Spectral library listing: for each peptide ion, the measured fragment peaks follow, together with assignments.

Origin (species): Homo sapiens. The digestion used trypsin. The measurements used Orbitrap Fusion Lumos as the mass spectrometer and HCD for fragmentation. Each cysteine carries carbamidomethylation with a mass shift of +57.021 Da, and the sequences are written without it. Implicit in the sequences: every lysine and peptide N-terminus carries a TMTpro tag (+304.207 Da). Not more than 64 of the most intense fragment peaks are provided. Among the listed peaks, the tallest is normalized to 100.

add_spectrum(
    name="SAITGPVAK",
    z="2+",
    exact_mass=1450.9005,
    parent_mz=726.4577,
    masses=[110.071, 149.493, 149.502, 149.507, 149.512, 149.517, 149.522, 149.527, 149.532, 149.537, 149.543, 149.548, 149.553, 149.558, 149.563, 149.568, 149.574, 149.578, 149.583, 149.588, 149.593, 149.598, 149.603, 178.406, 230.170, 233.180, 305.214, 323.225, 392.247, 404.283, 451.320, 463.284, 522.357, 548.373, 564.404, 567.310, 576.368, 579.350, 610.352, 636.332, 663.400, 677.415, 698.424, 702.445, 707.369, 717.453, 718.478, 734.437, 750.360, 775.500, 876.547, 902.562, 930.558, 989.631, 1001.594, 1060.668, 1147.700, 1222.743, 1277.777, 1289.779, 1290.773, 1291.769, 1294.782, 1295.786],
    heights=[9, 8, 9, 7, 11, 15, 17, 28, 19, 43, 72, 48, 21, 29, 19, 15, 13, 6, 10, 6, 8, 6, 6, 28, 24, 7, 17, 10, 17, 9, 52, 27, 23, 11, 9, 11, 34, 8, 19, 7, 24, 25, 13, 6, 15, 6, 22, 31, 8, 33, 38, 7, 17, 9, 16, 10, 7, 12, 6, 7, 20, 29, 17, 100],
    ion=["", "", "", "", "", "", "", "", "", "", "", "", "", "", "", "", "", "", "", "", "", "", "", "", "", "", "tag ion", "", "b1", "", "y1", "b2", "y2", "a3", "", "", "b3", "", "", "", "", "b4", "", "", "", "p-18^2", "y4", "b5", "", "y5", "y6", "a7", "b7", "y7", "b8", "y8", "", "", "", "", "", "", "", ""]
)
Estimated confidence: 0.99

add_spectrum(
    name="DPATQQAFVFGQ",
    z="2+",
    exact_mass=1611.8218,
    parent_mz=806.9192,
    masses=[110.071, 120.081, 136.076, 147.076, 170.045, 178.405, 178.411, 187.071, 191.118, 199.787, 200.103, 204.098, 219.149, 230.113, 257.124, 294.669, 323.224, 324.381, 326.181, 328.162, 336.188, 339.201, 345.193, 351.166, 358.171, 400.217, 409.223, 417.736, 420.242, 450.236, 451.321, 464.248, 464.747, 465.238, 473.251, 473.753, 491.758, 508.771, 509.272, 518.324, 588.331, 628.342, 671.369, 689.379, 743.383, 775.437, 817.438, 821.552, 845.456, 929.605, 929.673, 945.496, 1016.535, 1017.536, 1136.612, 1163.602, 1164.604, 1224.697, 1263.671, 1278.619, 1282.762, 1320.515, 1428.325, 1505.880],
    heights=[3, 16, 4, 18, 5, 73, 100, 7, 4, 4, 3, 20, 7, 4, 8, 3, 3, 2, 5, 3, 9, 3, 3, 8, 5, 13, 7, 11, 25, 3, 5, 5, 8, 3, 15, 19, 3, 25, 32, 3, 21, 4, 4, 19, 2, 5, 17, 2, 3, 3, 5, 9, 11, 16, 3, 5, 16, 3, 6, 3, 3, 3, 3, 3],
    ion=["", "immonium F", "", "y1", "", "", "", "y2-17", "", "", "", "y2", "", "", "", "", "", "", "", "internal QQA", "", "", "", "y3", "internal TQQ", "", "", "", "b1", "y4", "", "", "", "", "", "", "", "", "", "", "b3", "", "b4-18", "b4", "", "", "b5", "", "", "", "", "b6", "b7", "", "", "b8", "", "", "", "", "", "", "", ""]
)
Estimated confidence: 0.99